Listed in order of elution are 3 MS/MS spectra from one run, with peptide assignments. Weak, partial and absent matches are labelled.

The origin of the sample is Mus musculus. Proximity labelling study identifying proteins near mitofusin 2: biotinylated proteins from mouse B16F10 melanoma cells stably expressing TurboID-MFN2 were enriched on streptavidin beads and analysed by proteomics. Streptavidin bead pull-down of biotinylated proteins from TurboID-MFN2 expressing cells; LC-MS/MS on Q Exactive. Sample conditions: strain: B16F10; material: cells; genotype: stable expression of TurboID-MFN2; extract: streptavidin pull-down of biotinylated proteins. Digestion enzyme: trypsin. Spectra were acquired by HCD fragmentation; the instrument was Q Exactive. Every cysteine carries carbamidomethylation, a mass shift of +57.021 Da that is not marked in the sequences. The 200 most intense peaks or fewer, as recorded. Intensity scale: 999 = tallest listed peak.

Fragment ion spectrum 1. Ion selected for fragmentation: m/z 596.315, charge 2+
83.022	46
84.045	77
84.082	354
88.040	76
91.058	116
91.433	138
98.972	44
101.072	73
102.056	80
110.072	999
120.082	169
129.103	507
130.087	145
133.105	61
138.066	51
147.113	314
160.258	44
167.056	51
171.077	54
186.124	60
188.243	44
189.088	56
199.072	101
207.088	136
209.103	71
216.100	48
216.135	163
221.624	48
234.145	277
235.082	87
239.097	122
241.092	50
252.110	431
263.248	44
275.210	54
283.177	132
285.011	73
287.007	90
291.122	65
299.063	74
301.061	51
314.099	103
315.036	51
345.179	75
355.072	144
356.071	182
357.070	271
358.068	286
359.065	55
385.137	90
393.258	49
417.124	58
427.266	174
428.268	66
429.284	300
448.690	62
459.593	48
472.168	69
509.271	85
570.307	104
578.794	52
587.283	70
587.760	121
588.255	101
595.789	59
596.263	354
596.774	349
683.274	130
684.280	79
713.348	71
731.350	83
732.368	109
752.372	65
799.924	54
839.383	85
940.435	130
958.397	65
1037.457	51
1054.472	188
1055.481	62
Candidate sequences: no confident match

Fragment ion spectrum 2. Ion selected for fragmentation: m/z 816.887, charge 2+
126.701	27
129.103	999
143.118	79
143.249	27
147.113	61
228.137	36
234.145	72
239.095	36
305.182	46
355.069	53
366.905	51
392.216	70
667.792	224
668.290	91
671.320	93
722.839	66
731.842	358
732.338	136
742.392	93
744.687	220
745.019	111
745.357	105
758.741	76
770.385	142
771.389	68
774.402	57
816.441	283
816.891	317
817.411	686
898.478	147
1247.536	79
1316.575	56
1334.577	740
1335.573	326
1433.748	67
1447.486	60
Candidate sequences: unknown

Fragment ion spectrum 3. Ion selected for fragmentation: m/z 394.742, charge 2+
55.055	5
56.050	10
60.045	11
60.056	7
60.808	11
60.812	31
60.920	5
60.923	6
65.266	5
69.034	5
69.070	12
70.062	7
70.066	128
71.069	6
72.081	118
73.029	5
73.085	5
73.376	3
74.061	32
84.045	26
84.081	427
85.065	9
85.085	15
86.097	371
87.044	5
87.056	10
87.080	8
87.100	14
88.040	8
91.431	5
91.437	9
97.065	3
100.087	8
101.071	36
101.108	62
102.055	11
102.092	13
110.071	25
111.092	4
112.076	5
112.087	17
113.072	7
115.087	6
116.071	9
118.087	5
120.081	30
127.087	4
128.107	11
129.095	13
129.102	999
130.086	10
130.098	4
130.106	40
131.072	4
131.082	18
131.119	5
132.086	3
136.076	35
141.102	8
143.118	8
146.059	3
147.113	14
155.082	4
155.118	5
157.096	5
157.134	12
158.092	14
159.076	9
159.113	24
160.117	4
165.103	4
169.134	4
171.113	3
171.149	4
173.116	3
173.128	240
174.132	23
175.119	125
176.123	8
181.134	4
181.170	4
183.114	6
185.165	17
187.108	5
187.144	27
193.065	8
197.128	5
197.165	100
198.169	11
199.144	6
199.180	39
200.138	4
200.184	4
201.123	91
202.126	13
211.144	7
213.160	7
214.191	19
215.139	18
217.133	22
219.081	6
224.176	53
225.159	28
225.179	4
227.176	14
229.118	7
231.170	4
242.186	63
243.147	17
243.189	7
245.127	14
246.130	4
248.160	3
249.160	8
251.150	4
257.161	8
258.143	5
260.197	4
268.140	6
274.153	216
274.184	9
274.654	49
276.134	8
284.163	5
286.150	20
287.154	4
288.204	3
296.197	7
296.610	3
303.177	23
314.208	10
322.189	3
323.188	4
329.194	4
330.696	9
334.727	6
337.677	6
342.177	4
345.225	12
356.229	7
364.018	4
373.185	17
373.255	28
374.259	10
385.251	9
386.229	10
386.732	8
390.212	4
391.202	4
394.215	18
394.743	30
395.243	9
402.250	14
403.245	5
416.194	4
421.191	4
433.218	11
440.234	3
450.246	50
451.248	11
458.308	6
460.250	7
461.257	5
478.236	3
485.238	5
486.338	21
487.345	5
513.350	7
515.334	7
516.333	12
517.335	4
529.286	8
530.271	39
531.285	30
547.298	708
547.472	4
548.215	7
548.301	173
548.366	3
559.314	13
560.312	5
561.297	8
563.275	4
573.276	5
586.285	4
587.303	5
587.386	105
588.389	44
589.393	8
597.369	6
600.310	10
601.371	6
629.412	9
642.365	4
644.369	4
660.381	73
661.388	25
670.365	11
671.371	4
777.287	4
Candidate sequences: no peptide assigned